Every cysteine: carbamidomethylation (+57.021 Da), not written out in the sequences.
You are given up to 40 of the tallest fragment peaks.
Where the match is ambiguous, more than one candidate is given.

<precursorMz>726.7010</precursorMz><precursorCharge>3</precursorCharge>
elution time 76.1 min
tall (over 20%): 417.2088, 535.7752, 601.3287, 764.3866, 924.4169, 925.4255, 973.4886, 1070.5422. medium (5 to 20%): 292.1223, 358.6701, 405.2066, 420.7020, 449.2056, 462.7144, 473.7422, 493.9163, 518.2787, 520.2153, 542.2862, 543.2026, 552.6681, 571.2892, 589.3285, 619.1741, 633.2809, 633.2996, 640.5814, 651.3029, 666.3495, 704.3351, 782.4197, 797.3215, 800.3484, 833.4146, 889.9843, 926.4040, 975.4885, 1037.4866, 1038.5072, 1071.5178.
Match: YQLPVYCLAPPINMIEEK
Confidence: probable
Close rivals: none
Modified residues: only the fixed ones
Theoretical neutral mass: 2177.0901 Da
Error: -4.1 ppm
Bond coverage: 9 of 17
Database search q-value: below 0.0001
Residues the ladder does not order: Y1-Q2, P4-V5, P11-M14, I15-K18
Ions assigned: 518.2787 y4 | 973.4886 y8 | 1070.5422 y9 | 535.7752 y9^2+ | 571.2892 y10^2+ | 292.1223 b2 | 405.2066 b3 | 601.3287 b5 | 764.3866 b6 | 924.4169 b7 | 1037.4866 b8 | 520.2153 int PVYC | 633.2996 int PVYCL | 704.3351 int PVYCLA | 925.4255 b7 isotope

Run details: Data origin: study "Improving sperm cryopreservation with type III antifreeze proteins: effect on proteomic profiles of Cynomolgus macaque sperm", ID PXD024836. Recorded for this sample: organism: Macaca fascicularis; material: sperm. Digestion protease: trypsin. The instrument used was timsTOF Pro.